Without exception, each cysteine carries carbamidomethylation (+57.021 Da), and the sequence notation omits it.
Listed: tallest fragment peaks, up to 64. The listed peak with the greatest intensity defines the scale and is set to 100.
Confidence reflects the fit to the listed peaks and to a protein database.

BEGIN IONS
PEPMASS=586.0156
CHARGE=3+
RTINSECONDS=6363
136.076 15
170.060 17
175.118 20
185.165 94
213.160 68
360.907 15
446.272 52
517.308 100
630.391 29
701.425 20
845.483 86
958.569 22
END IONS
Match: IVISGASGLIGSALAASLR
Conf.: 70%
Other possibilities: IVISGASGLIGSALASALR, probability 20%
Precursor neutral mass: 1755.025 Da
Annotated peaks (top candidate):
mz,ion
175.118,y1
185.165,a2
213.160,b2
446.272,y4
517.308,y5
630.391,y6
701.425,y7
845.483,y9
958.569,y10

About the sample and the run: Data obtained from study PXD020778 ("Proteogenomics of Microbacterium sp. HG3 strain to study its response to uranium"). This one is from Microbacterium sp. Sample conditions: strain: HG3. Cleaved with trypsin. MS/MS acquired on Q Exactive HF.